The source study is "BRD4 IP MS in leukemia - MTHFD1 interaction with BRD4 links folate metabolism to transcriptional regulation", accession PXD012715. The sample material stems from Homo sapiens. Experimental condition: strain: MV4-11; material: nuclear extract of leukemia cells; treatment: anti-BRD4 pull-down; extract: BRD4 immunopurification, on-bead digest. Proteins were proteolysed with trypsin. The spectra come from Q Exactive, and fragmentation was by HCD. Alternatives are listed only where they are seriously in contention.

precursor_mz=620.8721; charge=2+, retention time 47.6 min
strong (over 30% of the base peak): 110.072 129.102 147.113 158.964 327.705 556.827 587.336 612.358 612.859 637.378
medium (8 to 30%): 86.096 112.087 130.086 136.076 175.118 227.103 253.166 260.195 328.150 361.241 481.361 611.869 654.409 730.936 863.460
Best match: RLIRDPETIK (90%)
PTMs: none
Molecular formula: C54H97N17O16
Error: -0.2 ppm
Bonds covered: 4 of 9
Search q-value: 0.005
Protein: Serine-protein kinase ATM (ATM, Q13315)
Location: 32-41
Species: Homo sapiens
Neutral mass: 1239.730 Da
Stretches of unproven order: R1-D5, P6-E7
Fragment matches: 86.096 [immonium L/I]; 112.087 [immonium R-17]; 129.102 [y1-18]; 130.086 [y1-17]; 147.113 [y1]; 227.103 [int. PE]; 253.166 [b2-17]; 260.195 [y2]; 327.705 [b5^2]; 328.150 [int. PET]; 361.241 [y3]; 587.336 [y5]; 611.869 [prec-18^2]; 612.358 [prec-17^2]; 612.859 [prec-17^2+i]; 637.378 [b5-17]; 654.409 [b5]; 863.460 [b7-17]